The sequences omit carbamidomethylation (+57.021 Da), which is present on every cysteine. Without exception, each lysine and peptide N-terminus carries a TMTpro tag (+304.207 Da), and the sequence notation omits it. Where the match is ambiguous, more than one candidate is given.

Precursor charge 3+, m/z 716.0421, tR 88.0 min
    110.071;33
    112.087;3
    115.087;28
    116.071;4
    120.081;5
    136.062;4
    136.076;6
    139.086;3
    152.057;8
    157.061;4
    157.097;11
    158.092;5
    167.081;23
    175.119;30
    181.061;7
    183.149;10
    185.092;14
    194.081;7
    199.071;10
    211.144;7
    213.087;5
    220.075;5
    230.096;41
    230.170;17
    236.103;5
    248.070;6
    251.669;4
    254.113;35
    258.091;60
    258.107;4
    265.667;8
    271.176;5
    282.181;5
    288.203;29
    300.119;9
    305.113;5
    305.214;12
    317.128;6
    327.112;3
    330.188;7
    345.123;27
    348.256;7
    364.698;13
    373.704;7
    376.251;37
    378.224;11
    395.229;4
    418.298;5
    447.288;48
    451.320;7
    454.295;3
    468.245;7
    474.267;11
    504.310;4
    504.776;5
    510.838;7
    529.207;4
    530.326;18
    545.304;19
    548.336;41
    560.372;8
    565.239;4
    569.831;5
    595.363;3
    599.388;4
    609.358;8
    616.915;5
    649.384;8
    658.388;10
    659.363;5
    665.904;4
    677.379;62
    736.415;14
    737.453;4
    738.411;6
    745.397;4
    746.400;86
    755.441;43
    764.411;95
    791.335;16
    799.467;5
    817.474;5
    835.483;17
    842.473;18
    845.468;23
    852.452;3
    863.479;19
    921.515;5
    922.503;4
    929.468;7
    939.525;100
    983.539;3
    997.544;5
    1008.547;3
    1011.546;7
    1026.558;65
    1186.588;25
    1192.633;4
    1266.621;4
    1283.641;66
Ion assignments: y(9) = 939.525; b(5) = 764.411; b(5)-H2O = 746.400; y(12) = 1283.641; y(10) = 1026.558; b(4) = 677.379; int. PC = 258.091; b(2) = 447.288; y(7) = 755.441; b(3) = 548.336; int. PC-CO = 230.096; b(1) = 376.251; y(1) = 175.119; y(2) = 288.203; int. PCS = 345.123; y(11) = 1186.588; int. SP-H2O = 167.081; b(6)-H2O = 845.468; b(6) = 863.479; y(5) = 545.304; b(3)-H2O = 530.326; y(8) = 842.473; a(6) = 835.483; int. SP = 185.092; a(5) = 736.415; intact tag = 305.214; y(4) = 474.267; int. SP-CO = 157.097; y(7)++ = 378.224; int. PL-CO = 183.149; y(6) = 658.388; a(4) = 649.384; int. PL = 211.144; int. PLAGE = 468.245; a(1) = 348.256; int. CS = 248.070; y(7)-NH3 = 738.411; y(1)-NH3 = 158.092; int. CS-CO = 220.075; y(2)-NH3 = 271.176; y(10)-H2O++ = 504.776; b(4)-H2O = 659.363; y(9)-H2O = 921.515; int. PLA = 282.181; y(9)-NH3 = 922.503; int. PSPL = 395.229; y(12)-NH3 = 1266.621; int. PCSPS = 529.207; int. AGE = 258.107; Imm-R-NH3 = 112.087; int. PCS-H2O = 327.112; y(10)-H2O = 1008.547
Proposed peptide: AATESVPCSPSPLAGEIR
Estimated probability: 0.99
Mods: only the fixed ones | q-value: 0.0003 | Source protein: Uncharacterized protein C19orf47 (C19orf47, Q8N9M1) | Residues: 116-133 | Taxon: Homo sapiens | Precursor neutral mass: 2145.104 Da | Residues the ladder does not order: G15-E16

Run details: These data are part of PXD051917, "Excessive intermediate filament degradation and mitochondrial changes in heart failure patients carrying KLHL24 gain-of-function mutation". Taxon: Homo sapiens. Enzymatic digestion was performed using trypsin. How were the spectra acquired? On Orbitrap Exploris 480, using HCD.